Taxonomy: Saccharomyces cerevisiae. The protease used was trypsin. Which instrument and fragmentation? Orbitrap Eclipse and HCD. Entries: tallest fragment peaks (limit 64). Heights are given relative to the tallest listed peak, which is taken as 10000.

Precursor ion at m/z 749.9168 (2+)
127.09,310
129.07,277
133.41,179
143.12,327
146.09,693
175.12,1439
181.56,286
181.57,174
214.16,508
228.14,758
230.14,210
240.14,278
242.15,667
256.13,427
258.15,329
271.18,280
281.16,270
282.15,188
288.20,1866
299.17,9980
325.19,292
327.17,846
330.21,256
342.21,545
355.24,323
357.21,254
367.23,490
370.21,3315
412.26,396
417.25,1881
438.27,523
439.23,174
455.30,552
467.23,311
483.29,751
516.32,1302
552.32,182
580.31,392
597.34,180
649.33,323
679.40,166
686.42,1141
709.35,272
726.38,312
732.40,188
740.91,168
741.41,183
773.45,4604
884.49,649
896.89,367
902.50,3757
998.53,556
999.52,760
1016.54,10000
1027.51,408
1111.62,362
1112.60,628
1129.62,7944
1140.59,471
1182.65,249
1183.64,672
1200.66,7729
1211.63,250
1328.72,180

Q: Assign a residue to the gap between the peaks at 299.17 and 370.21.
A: Gap of 71.04 observed, consistent with residue mass 71.04 for alanine (A).

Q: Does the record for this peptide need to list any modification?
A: Yes, it carries acetylation on K3 and acetylation on K9.

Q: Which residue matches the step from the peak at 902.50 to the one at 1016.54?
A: The peaks are 114.04 apart, matching asparagine (N) with residue mass 114.04.

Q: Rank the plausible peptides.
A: AGK(ac)ALNESK(ac)VEIR
ID confidence: 0.90

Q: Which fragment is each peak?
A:
- 129.07: b2
- 143.12: immonium K(ac)
- 175.12: y1
- 214.16: internal-K(ac)A-CO
- 228.14: internal-GK(ac)
- 240.14: internal-SK(ac)-H2O
- 242.15: internal-K(ac)A
- 258.15: internal-SK(ac)
- 271.18: a3
- 281.16: b3-H2O
- 282.15: b3-NH3
- 288.20: y2
- 299.17: b3
- 342.21: a4
- 355.24: internal-K(ac)AL
- 357.21: internal-SK(ac)V
- 370.21: b4
- 412.26: internal-GK(ac)AL
- 417.25: y3
- 455.30: a5
- 483.29: b5
- 516.32: y4
- 580.31: b6-NH3
- 597.34: b6
- 686.42: y5
- 709.35: b7-NH3
- 726.38: b7
- 740.91: p-H2O²⁺
- 741.41: p-H2O²⁺ isotope
- 773.45: y6
- 884.49: y7-H2O
- 902.50: y7
- 998.53: y8-H2O
- 999.52: y8-NH3
- 1016.54: y8
- 1111.62: y9-H2O
- 1112.60: y9-NH3
- 1129.62: y9
- 1182.65: y10-H2O
- 1183.64: y10-NH3
- 1200.66: y10
- 1211.63: b11

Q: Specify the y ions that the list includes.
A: y1, y2, y3, y4, y5, y6, y7, y8, y9 and y10.

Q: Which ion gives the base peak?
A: m/z 1016.54 corresponds to y8, i.e. the last 8 residues (NESKVEIR), charge 1+.

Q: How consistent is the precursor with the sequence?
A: The calculated m/z is 749.9148, so the error is +2.6 ppm.